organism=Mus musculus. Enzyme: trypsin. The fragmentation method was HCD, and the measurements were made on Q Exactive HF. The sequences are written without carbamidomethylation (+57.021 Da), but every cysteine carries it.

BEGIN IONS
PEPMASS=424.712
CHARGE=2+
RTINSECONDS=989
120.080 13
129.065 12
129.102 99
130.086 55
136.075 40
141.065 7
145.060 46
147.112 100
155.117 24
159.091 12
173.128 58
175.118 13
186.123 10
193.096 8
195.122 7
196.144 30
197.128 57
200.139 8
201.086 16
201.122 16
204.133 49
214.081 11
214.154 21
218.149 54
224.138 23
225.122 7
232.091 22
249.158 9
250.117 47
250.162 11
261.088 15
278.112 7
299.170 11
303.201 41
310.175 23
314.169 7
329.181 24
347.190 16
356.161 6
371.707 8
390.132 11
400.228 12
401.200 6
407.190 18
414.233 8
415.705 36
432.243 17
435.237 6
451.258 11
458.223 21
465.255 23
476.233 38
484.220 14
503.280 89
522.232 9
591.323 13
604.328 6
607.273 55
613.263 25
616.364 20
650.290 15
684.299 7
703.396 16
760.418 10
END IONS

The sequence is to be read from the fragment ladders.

Precursor at m/z 424.712 and 2+, hence neutral mass 847.409 Da.

Start at 19.018 (water plus a proton) and follow the y series from the C-terminus:
y1 147.112: +128.094 = K
y2 218.149: +71.037 = A
y3 347.190: +129.041 = E
y4 476.233: +129.043 = E
y5 607.273: +131.040 = M
Gap between the last y ion and the whole peptide (MH+): 241.14 = a gap that may be L/I + Q (this step gives no order)

From these steps alone: [241.14 Da]MEEAK.

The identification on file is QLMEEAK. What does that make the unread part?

241.14 Da is QL, whose residues add up to 241.143.
The whole peptide comes to 847.411 Da, against 847.409 measured.

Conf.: firm
Assignments: y1 147.112, y2 218.149, y3 347.190, y4 476.233, y5 607.273, y1-H2O 129.102, y1-NH3 130.086, y2-H2O 200.139, y2-NH3 201.122, y3-H2O 329.181, y4-H2O 458.223, b2-H2O 224.138, b2-NH3 225.122, b3-NH3 356.161, b4-H2O 484.220, b5-H2O 613.263, b6-H2O 684.299, a2 214.154, parent-H2O 2+ 415.705, internal-MEE 390.132
Probable co-eluting peptide: SGSIAEVGK (2+), giving b2 145.060, y2 204.133, b3 232.091, y3 303.201, y4 432.243, y5 503.280, y6 616.364, y7 703.396, y8 760.418